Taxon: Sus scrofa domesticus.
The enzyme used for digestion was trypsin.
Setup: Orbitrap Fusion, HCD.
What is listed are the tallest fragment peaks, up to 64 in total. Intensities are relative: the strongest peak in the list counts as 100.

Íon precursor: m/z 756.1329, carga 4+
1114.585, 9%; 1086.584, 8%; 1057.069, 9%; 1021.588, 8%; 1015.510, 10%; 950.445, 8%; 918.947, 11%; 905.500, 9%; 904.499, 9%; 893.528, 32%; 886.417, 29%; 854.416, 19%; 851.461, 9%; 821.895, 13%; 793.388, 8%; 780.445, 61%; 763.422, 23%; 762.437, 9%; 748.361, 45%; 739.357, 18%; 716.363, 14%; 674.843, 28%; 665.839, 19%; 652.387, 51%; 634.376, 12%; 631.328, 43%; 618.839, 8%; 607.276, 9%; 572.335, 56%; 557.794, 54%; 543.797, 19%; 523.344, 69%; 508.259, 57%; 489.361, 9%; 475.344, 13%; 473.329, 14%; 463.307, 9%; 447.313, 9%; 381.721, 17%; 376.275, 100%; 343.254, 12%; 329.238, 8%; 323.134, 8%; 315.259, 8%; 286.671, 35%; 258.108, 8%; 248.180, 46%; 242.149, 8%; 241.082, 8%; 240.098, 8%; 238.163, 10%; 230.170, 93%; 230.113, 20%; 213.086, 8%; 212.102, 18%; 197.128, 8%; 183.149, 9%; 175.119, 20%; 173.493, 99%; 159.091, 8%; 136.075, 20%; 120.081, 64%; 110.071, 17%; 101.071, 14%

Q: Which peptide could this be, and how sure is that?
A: (tmt)-RADGANSNVFSM(ox)FEQTQIQEFK(tmt) (prob. 99%)

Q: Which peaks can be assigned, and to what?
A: y1 = 376.275, y2 = 523.344, y3 = 652.387, y4 = 780.445, y5 = 893.528, y6 = 1021.588, b3 = 572.335, b3++ = 286.671, b8 = 1015.510, b8++ = 508.259, b9 = 1114.585, b9++ = 557.794, b10++ = 631.328, b11++ = 674.843, b12++ = 748.361, b13++ = 821.895, b14++ = 886.417, b15++ = 950.445, y3-H2O = 634.376, y4-H2O = 762.437, y4-NH3 = 763.422, y4-H2O++ = 381.721, b11-H2O++ = 665.839, b12-H2O++ = 739.357, a9 = 1086.584, internal QT-H2O = 212.102, internal QT = 230.113, internal EQ-H2O = 240.098, internal QI = 242.149, internal EQ = 258.108, imm Q = 101.071, imm F = 120.081, intact tag = 230.170

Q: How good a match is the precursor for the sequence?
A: The m/z calculates to 756.1340, so the error is -1.4 ppm.

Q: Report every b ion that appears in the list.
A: b3, b8, b9, b10, b11, b12, b13, b14 and b15.